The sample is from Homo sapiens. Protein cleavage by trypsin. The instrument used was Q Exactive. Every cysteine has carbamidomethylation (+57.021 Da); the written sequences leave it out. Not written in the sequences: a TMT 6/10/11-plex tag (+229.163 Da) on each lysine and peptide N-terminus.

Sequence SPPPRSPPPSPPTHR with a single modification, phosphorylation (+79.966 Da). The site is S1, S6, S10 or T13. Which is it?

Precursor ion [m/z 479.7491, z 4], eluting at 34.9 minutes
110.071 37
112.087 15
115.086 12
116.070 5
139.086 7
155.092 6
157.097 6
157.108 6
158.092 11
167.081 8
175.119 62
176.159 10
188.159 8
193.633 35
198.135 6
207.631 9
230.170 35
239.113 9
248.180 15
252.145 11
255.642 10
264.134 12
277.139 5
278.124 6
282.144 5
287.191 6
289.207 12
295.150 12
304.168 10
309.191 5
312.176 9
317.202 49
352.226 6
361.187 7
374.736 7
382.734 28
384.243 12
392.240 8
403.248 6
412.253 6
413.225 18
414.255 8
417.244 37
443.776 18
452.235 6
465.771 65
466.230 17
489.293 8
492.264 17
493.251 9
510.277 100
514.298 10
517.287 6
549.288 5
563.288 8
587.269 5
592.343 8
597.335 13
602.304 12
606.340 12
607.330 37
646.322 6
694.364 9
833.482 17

S6, not S10, is consistent with b6++ at 466.230, b8++ at 563.288 and y6 at 694.364. S6 fits b1 at 317.202, b5++ at 382.734 and b2 at 414.255; the alternative, S1, fails to. For y3 at 413.225, y4 at 510.277 and y5 at 607.330, S6 gives a match and placement on T13 gives none. The site turns out to be S6: SPPPRS[+79.9663]PPPSPPTHR.

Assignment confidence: near certain, 99%
Fragment matches: 175.119 is y1, 312.176 is y2, 413.225 is y3, 510.277 is y4, 255.642 is y4++, 607.330 is y5, 304.168 is y5++, 694.364 is y6, 317.202 is b1, 414.255 is b2, 382.734 is b5++, 466.230 is b6++, 563.288 is b8++, 157.108 is y1-H2O, 158.092 is y1-NH3, 295.150 is y2-NH3, 492.264 is y4-H2O, 493.251 is y4-NH3, 833.482 is b6-H3PO4, 417.244 is b6-H3PO4++, 465.771 is b7-H3PO4++, 514.298 is b8-H3PO4++, 606.340 is b10-H3PO4++, 646.322 is b10-H2O++, 289.207 is a1, 239.113 is internal TH, 264.134 is internal PPS-H2O, 282.144 is internal PPS, 110.071 is immonium H, 112.087 is immonium R-NH3, 230.170 is tag ion